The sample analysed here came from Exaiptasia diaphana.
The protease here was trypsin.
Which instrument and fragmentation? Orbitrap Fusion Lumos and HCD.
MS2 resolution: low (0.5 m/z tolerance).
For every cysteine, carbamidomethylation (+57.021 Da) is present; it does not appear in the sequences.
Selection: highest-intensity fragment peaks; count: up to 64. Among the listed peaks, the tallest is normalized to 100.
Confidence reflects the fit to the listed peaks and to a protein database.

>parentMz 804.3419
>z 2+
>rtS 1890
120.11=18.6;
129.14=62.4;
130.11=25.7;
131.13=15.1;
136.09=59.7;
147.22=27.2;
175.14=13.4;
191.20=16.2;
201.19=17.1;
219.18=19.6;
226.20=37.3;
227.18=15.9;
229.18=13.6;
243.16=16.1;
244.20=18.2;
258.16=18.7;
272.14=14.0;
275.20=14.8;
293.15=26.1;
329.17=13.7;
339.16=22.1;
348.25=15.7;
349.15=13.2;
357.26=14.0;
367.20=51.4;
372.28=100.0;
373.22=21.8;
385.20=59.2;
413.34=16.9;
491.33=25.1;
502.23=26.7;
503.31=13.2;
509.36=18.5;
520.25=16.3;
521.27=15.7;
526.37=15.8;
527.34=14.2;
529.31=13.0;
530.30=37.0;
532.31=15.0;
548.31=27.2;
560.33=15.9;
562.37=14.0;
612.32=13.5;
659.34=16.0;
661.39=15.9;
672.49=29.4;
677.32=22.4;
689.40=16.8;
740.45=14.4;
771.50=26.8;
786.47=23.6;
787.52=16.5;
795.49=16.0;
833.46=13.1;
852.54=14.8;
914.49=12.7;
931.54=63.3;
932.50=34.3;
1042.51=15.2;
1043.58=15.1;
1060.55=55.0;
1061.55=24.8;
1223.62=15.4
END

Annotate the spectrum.
129.14,y1-H2O
136.09,imm(Y)
147.22,y1
227.18,b2
275.20,y2
357.26,a4
367.20,b4-H2O
372.28,y3
373.22,y3 iso1
385.20,b4
491.33,y4-H2O
509.36,y4
520.25,a5
530.30,b5-H2O
548.31,b5
612.32,y9 2+
659.34,b6-H2O
672.49,y5
677.32,b6
771.50,y6
795.49,parent-H2O 2+
914.49,y7-NH3
931.54,y7
932.50,y7 iso1
1042.51,y8-H2O
1060.55,y8
1061.55,y8 iso1
1223.62,y9

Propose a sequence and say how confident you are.
[Gln->pyro-Glu]-QDGTYECVYHPQK
ID confidence: 0.99

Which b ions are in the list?
b2, b4, b5 and b6.

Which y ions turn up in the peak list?
y1, y2, y3, y4, y5, y6, y7, y8 and y9.